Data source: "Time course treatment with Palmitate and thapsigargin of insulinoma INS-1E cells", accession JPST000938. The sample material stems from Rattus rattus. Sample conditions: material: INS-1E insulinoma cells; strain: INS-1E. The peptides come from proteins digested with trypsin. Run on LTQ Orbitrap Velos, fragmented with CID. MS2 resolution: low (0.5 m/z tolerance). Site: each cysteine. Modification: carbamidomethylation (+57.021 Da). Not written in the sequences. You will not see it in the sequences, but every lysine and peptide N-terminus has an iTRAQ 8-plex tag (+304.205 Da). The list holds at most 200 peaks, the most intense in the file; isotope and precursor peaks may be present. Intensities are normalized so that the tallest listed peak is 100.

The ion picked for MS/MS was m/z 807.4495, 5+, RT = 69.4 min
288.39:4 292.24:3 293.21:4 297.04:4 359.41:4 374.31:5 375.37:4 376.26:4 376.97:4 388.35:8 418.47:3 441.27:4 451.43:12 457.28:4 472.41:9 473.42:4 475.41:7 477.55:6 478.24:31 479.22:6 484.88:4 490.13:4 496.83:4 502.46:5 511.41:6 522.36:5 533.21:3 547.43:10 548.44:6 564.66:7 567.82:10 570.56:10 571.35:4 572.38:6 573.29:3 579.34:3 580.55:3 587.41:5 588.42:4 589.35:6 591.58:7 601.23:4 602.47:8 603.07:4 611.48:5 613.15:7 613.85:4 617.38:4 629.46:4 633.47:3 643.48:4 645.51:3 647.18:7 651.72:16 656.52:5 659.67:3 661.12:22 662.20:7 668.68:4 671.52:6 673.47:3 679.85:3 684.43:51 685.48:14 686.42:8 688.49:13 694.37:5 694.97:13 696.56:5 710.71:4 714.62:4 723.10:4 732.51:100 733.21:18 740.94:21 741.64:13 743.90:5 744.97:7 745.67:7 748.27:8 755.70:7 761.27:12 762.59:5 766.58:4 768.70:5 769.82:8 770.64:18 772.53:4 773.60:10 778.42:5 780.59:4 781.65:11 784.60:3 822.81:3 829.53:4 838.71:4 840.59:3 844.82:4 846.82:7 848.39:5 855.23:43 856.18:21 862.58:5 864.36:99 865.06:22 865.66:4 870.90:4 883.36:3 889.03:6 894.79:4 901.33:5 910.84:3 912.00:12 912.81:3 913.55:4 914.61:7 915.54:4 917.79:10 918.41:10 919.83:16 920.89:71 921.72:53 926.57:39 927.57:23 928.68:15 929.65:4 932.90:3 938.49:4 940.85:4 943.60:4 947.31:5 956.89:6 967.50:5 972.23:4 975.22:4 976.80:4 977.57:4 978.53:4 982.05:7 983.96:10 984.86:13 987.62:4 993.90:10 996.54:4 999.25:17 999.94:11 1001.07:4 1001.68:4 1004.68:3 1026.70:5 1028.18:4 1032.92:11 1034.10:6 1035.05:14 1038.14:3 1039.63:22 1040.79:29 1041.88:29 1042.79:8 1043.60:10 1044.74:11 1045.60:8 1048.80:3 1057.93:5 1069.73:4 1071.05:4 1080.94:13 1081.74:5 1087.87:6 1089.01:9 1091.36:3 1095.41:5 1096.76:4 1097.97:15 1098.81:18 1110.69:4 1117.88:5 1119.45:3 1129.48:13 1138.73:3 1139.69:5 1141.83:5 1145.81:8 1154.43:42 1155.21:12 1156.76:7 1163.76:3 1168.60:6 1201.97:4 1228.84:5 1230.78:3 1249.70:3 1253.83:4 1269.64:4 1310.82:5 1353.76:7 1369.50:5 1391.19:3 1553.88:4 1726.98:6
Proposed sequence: KGQVLSVCVEEENIIPYITNVLQNPDLALR
Chance of being right: 0.99
Monoisotopic mass: 4032.2179 Da
Intensity explained: 30%
Cleavages seen: 16 of 29
Measured neutral mass: 4032.211 Da
Explained peaks:
mz,ion
864.36,y15++
920.89,y16++
684.43,y6+
855.23,b10++
1154.43,b15++
926.57,y8+
927.57,y8+ M+1
1039.63,y9+
661.12,b7++
740.94,b8++
1098.81,y19++
919.83,b11++
1097.97,b14++
685.48,y6+ M+1
567.82,b5++
983.96,b12++
472.41,y4+
1353.76,y12+
1726.98,y15+
587.41,y5+
359.41,y3+
1138.73,y10+